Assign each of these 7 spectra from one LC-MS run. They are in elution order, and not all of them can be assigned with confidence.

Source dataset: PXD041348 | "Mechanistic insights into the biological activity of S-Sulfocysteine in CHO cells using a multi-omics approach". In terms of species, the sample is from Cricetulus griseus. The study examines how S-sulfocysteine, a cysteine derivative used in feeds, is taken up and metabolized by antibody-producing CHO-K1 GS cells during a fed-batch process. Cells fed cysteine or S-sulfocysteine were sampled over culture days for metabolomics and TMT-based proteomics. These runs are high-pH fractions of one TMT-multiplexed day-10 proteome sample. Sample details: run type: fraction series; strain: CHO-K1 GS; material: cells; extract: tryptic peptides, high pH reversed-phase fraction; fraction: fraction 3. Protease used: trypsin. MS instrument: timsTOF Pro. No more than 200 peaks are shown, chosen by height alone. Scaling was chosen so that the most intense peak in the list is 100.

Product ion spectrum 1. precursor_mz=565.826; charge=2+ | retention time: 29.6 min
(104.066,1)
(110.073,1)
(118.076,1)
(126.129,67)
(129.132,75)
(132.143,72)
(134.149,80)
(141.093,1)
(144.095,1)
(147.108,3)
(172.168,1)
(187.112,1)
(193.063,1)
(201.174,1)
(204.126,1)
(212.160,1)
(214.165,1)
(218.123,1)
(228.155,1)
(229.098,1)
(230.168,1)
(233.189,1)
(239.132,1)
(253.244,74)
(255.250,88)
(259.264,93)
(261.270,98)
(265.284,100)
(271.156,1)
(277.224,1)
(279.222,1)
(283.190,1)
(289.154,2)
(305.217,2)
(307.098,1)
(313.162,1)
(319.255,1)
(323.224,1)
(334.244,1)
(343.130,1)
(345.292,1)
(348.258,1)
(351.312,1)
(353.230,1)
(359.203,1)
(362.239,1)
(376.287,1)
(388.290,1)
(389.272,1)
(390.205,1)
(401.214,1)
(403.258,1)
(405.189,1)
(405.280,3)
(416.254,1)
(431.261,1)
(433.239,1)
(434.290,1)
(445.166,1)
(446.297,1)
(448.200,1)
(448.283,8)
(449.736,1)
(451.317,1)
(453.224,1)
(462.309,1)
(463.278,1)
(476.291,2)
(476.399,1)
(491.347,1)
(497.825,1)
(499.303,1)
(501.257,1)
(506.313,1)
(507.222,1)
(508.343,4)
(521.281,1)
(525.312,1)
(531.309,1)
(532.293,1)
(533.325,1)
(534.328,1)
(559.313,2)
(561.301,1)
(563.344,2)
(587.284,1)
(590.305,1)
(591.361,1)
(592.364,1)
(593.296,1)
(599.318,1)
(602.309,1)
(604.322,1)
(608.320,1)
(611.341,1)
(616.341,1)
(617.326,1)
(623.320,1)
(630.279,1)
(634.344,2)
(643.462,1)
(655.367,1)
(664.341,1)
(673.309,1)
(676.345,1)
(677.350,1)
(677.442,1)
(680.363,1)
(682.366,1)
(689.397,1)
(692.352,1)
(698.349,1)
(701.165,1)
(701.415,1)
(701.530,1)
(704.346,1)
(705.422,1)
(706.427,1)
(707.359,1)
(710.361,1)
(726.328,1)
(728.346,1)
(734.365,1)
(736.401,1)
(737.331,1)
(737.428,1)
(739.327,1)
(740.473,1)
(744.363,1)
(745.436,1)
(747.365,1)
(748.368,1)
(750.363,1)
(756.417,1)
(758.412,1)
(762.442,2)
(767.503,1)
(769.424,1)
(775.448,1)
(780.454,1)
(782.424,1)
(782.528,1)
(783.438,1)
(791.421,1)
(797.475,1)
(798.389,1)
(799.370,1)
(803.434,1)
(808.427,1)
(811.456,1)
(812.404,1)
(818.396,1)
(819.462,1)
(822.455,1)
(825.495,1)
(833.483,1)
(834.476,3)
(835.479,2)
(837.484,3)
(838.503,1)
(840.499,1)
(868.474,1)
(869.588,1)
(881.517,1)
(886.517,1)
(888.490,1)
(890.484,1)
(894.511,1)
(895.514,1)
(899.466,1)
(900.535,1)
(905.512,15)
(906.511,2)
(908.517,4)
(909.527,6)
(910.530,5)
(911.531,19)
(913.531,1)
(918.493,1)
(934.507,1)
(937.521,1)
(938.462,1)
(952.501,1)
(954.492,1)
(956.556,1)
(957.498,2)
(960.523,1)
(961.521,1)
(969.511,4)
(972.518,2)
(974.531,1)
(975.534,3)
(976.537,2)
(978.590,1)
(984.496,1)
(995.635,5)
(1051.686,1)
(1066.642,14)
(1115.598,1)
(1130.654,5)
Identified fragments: none
Proposed peptide: unassigned

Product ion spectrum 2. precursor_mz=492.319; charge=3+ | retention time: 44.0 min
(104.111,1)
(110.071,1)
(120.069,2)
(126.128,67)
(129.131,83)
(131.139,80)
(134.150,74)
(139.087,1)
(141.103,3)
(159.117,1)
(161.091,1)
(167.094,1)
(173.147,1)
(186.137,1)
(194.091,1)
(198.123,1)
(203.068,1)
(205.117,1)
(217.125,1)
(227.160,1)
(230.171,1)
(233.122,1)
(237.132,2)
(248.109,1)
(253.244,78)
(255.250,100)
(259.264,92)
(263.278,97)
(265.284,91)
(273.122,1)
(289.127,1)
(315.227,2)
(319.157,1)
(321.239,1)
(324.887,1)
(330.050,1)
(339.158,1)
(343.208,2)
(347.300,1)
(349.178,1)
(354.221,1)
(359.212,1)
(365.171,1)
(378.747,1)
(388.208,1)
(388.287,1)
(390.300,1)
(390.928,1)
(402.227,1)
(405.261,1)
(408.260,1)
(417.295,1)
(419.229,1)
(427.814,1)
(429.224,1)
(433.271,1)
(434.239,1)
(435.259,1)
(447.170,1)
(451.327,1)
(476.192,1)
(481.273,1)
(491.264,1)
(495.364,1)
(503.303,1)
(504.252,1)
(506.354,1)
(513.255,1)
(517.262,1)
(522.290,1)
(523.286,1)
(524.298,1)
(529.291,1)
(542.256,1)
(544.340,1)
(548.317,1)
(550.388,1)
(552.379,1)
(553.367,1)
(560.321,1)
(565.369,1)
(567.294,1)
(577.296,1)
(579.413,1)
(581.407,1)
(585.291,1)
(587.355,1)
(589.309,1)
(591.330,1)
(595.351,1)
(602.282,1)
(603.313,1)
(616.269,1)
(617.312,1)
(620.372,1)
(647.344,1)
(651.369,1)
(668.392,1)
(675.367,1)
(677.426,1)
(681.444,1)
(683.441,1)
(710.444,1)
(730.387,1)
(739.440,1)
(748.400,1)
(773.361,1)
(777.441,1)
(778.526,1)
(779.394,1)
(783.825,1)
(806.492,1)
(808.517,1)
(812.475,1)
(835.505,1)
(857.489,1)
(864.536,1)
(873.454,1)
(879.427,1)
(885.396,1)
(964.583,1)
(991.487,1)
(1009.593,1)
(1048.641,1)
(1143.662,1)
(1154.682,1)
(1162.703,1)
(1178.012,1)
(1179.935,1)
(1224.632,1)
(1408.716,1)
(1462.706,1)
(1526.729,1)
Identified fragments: none
Proposed peptide: unknown

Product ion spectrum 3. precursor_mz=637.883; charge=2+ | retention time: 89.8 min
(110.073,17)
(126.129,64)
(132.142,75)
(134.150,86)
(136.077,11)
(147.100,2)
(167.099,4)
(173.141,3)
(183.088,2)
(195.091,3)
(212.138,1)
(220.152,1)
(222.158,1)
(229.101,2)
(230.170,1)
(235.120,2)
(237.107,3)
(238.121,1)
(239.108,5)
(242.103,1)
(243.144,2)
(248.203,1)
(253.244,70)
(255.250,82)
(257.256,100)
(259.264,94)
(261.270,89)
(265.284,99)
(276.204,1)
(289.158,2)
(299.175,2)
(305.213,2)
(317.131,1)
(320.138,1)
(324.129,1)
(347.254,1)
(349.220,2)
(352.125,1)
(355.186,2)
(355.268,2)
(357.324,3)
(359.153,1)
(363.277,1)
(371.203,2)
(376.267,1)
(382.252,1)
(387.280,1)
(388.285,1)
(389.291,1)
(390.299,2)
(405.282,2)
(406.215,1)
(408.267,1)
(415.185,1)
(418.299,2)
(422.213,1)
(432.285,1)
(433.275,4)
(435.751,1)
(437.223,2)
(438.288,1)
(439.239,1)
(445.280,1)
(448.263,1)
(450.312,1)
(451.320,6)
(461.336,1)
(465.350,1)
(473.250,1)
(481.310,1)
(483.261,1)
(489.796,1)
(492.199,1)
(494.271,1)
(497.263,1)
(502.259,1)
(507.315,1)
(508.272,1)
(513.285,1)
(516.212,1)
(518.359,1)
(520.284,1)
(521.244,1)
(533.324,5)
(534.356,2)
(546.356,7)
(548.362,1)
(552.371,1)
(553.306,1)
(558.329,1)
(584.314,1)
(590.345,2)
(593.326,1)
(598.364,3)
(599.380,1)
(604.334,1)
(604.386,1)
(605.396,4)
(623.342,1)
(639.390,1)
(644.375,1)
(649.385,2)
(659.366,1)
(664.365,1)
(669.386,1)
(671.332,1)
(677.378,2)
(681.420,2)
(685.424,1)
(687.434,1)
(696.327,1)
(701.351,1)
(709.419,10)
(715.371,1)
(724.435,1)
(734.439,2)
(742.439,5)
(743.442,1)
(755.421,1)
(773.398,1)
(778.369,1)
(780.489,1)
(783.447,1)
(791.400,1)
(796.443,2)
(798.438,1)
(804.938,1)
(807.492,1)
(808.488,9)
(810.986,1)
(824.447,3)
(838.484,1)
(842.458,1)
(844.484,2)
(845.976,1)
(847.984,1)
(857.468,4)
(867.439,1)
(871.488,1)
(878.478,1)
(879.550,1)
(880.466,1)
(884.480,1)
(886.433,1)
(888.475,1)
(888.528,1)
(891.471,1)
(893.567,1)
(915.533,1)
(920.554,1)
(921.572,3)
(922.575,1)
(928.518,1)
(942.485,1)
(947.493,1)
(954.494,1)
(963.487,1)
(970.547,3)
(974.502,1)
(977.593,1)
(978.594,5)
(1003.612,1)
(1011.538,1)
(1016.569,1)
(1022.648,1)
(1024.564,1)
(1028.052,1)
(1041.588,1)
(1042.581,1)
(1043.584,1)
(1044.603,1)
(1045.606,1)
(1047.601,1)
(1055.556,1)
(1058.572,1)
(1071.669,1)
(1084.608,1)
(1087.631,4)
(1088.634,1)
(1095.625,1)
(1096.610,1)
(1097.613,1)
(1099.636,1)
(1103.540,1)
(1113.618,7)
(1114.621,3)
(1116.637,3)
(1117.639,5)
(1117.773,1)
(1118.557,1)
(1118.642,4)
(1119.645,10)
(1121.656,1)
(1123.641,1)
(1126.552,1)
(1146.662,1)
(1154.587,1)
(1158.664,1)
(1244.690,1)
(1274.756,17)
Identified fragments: none
Proposed peptide: not identified

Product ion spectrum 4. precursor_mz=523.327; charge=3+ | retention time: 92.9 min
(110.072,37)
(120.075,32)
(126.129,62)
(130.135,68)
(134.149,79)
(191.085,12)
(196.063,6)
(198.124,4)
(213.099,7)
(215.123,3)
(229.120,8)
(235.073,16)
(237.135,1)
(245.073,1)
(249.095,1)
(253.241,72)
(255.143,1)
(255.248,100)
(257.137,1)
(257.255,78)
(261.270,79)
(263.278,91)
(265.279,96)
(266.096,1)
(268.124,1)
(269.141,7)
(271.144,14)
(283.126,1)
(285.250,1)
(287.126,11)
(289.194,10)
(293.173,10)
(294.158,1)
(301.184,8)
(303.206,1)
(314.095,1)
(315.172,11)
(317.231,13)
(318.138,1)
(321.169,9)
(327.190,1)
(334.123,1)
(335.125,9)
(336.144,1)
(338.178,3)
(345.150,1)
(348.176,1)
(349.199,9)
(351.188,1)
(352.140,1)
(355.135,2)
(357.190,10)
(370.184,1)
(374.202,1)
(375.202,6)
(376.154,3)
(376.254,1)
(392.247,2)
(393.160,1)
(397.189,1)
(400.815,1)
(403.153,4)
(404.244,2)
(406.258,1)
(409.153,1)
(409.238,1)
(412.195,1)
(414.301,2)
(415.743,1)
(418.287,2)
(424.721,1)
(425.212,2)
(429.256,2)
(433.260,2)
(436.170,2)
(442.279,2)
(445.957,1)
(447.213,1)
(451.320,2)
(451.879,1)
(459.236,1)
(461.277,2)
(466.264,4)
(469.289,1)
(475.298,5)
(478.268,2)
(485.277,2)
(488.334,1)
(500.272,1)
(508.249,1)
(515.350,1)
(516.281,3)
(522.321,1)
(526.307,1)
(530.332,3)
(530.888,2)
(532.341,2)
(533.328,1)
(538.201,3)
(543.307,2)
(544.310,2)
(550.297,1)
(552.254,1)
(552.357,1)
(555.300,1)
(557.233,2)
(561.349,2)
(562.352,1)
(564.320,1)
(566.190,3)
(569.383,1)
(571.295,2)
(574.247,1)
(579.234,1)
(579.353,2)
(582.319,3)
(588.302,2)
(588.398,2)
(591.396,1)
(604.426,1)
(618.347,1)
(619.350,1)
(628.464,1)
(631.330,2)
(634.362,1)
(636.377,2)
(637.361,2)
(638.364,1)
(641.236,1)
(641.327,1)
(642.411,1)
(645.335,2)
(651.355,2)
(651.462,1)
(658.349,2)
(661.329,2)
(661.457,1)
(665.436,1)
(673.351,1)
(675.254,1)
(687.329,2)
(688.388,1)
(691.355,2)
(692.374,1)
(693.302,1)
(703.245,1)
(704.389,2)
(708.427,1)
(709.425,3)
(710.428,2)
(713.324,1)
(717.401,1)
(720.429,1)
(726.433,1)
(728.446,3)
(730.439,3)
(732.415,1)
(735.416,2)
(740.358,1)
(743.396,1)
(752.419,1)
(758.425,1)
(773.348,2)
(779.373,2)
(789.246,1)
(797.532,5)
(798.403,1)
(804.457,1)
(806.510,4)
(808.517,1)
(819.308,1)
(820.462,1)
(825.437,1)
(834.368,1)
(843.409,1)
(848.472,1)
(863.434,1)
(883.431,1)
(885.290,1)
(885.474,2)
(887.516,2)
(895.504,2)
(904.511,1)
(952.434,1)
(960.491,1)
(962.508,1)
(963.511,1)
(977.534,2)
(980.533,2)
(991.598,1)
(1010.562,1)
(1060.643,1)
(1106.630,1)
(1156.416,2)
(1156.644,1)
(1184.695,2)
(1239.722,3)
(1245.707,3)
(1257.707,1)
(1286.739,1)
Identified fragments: none
Proposed peptide: unidentified

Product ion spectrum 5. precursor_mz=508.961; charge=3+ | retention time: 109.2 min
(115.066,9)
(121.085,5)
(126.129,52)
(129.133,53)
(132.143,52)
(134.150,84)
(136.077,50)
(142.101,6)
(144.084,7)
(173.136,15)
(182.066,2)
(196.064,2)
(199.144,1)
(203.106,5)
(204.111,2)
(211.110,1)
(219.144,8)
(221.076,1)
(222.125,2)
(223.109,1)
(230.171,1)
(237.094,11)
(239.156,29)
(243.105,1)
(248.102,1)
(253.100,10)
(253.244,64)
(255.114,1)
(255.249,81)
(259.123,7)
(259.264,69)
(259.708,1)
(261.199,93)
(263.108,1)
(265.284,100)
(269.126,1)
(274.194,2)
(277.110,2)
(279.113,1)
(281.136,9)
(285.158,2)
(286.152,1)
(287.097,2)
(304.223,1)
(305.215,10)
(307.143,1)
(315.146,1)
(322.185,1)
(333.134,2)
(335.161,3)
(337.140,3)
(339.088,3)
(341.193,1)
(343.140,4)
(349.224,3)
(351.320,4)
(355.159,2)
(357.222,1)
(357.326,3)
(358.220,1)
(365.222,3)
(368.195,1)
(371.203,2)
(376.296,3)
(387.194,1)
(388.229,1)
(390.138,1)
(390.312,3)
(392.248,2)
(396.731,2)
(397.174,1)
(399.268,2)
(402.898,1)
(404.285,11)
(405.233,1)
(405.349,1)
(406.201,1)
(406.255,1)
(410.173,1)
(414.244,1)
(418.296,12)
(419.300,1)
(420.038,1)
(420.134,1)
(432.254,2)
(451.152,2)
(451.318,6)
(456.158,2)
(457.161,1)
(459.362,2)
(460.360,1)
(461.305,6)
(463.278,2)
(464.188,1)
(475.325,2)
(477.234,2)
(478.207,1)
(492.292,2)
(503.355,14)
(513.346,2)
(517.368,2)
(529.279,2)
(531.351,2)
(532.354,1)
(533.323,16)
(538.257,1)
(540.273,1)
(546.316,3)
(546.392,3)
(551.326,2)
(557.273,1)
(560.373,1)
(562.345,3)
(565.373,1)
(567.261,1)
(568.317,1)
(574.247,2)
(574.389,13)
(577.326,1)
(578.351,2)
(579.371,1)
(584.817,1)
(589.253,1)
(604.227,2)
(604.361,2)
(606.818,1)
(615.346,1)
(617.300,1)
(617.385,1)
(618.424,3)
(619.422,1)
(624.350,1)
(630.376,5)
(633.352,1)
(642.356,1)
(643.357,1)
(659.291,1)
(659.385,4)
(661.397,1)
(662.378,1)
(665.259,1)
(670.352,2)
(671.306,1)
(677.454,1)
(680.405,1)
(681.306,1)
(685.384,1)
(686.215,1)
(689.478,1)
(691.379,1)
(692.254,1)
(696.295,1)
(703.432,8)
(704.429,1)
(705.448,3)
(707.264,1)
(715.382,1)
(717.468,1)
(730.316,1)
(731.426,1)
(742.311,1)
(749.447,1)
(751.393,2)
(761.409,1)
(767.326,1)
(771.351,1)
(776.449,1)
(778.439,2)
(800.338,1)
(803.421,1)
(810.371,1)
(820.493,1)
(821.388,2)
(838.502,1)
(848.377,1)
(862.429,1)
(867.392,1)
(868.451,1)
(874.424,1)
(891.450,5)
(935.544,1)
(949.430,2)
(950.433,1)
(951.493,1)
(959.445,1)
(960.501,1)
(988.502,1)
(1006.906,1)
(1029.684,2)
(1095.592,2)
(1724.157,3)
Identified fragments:
432.254	y4+
659.385	y6+
951.493	y8+
404.285	b1+
503.355	b2+
574.389	b3+
703.432	b4+
357.222	y3-H2O+
414.244	y4-H2O+
529.279	y5-NH3+
642.356	y6-NH3+
546.392	a3+
136.077	Imm-Y
305.215	tag ion
126.129	reporter ion
129.133	reporter ion
132.143	reporter ion
134.150	reporter ion
704.429	b4+ isotope
Proposed peptide: [+304.2071]-VVAEYLNGTVR, uncertain, 45%

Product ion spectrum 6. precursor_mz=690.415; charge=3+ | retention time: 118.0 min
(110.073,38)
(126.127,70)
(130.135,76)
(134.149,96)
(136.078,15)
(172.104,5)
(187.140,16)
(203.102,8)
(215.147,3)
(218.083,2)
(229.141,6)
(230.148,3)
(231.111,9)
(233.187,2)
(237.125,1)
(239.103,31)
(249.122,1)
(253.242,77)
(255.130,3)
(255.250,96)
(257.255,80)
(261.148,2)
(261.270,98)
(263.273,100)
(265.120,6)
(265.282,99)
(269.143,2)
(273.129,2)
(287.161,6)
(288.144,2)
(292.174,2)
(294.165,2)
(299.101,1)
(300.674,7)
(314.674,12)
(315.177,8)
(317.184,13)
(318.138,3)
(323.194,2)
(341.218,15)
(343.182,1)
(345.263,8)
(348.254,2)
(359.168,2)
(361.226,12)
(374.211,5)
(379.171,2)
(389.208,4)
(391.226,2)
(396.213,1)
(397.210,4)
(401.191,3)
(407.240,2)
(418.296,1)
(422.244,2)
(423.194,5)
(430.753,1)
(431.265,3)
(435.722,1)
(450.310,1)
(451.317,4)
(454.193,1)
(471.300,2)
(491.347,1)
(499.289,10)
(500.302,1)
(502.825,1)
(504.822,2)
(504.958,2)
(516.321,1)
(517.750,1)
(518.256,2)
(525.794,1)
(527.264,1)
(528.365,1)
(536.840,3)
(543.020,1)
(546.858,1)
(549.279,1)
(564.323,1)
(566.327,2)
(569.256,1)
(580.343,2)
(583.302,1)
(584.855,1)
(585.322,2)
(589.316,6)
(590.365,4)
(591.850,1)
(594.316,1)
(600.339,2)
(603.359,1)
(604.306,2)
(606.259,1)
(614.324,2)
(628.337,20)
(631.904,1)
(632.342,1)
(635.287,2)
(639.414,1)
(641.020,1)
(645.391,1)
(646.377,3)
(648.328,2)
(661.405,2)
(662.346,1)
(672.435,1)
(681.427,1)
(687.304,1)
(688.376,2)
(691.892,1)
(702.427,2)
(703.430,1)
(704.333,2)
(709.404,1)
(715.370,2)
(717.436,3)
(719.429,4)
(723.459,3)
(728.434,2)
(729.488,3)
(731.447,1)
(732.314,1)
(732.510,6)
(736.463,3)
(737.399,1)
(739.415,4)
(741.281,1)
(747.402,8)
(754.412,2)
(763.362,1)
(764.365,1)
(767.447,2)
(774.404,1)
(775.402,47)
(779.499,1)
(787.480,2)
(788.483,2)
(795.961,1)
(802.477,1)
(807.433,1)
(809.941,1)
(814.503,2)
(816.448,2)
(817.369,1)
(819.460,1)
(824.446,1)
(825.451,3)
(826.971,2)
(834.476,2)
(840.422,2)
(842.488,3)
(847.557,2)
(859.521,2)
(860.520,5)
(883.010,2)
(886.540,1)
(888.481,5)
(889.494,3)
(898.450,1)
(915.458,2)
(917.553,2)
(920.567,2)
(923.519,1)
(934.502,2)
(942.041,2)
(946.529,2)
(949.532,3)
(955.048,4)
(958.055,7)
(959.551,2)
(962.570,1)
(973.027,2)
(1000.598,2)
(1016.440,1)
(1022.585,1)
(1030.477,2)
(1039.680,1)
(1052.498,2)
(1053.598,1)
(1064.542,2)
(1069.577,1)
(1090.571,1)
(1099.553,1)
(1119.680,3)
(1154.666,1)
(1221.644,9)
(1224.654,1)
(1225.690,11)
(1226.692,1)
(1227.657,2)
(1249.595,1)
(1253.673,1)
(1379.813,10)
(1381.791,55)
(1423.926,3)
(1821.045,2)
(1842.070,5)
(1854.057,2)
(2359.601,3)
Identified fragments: none
Proposed peptide: unknown

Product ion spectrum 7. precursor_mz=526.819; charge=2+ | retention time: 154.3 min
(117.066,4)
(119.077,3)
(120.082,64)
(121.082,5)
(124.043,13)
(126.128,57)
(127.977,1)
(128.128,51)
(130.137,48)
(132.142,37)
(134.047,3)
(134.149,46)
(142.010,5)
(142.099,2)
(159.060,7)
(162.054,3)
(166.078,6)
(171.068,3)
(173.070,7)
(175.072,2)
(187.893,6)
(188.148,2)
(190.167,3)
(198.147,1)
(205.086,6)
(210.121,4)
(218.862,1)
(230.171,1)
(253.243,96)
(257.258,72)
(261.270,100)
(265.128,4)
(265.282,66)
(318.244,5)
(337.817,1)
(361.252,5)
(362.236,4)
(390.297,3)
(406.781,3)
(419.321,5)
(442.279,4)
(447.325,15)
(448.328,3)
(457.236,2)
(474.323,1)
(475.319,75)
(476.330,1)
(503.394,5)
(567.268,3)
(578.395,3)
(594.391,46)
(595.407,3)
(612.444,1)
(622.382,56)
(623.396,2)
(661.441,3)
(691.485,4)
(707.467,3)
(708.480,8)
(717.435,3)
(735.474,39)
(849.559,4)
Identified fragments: none
Proposed peptide: none found